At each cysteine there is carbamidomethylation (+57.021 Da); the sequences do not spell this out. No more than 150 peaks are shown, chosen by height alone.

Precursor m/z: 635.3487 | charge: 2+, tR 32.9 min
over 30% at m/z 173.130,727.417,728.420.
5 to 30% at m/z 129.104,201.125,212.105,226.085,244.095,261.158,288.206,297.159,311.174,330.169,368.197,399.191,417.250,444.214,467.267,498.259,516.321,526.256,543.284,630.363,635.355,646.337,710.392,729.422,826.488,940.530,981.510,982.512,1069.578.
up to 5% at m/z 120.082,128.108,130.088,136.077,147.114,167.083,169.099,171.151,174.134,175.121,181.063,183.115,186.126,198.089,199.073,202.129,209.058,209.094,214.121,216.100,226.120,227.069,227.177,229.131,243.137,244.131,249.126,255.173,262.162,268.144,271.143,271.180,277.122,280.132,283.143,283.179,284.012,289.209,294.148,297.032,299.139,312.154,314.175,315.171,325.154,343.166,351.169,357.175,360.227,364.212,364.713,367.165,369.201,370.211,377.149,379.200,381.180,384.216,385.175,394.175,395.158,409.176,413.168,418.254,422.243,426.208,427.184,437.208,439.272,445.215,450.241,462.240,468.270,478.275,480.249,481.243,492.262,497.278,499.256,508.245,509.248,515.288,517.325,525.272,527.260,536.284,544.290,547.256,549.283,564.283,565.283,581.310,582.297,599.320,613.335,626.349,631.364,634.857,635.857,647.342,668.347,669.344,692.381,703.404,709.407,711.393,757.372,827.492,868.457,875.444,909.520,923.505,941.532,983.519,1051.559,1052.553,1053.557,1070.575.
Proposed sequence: SLENVPNVGVNK
Conf.: very high
Next best: nothing close
Mods: none; Chemical formula: C54H92N16O19; Monoisotopic mass: 1268.6725 Da; Mass error: +8.2 ppm; Share of listed intensity explained: 69%; From protein: Biliverdin reductase A (BLVRA, P53004); Organism: Homo sapiens; Neutral mass: 1268.683 Da
Fragment assignments:
* 147.114 = y1
* 261.158 = y2
* 360.227 = y3
* 417.250 = y4
* 516.321 = y5
* 630.363 = y6
* 727.417 = y7
* 364.212 = y7²⁺
* 826.488 = y8
* 940.530 = y9
* 1069.578 = y10
* 201.125 = b2
* 330.169 = b3
* 444.214 = b4
* 543.284 = b5
* 129.104 = y1-H2O
* 130.088 = y1-NH3
* 244.131 = y2-NH3
* 613.335 = y6-NH3
* 710.392 = y7-NH3
* 923.505 = y9-NH3
* 1051.559 = y10-H2O
* 1052.553 = y10-NH3
* 183.115 = b2-H2O
* 427.184 = b4-NH3
* 525.272 = b5-H2O
* 526.256 = b5-NH3
* 173.130 = a2
* 515.288 = a5
* 626.349 = parent-H2O²⁺
* 635.355 = parent²⁺
* 186.126 = NV-CO internal
* 212.105 = PN internal
* 214.121 = NV internal
* 216.100 = EN-CO internal
* 226.085 = EN-H2O internal
* 243.137 = LE internal
* 244.095 = EN internal
* 271.143 = NVG internal
* 311.174 = NVP internal
* 325.154 = ENV-H2O internal
* 343.166 = ENV internal
* 368.197 = PNVG internal
* 370.211 = NVGV internal
* 467.267 = PNVGV internal
* 581.310 = PNVGVN internal
* 174.134 = a2 13C
* 202.129 = b2 13C
* 262.162 = y2 13C
* 364.713 = y7²⁺ 13C
* 369.201 = PNVG internal 13C
* 418.254 = y4 13C
* 445.215 = b4 13C
* 468.270 = PNVGV internal 13C
* 517.325 = y5 13C
* 527.260 = b5-NH3 13C
* 544.290 = b5 13C
* 631.364 = y6 13C
* 635.857 = parent²⁺ 13C
* 711.393 = y7-NH3 13C
* 728.420 = y7 13C
* 729.422 = y7 13C2
* 827.492 = y8 13C
* 941.532 = y9 13C
* 1053.557 = y10-NH3 13C
* 1070.575 = y10 13C

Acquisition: Taxonomy: Homo sapiens. Ion dissociation was performed by HCD.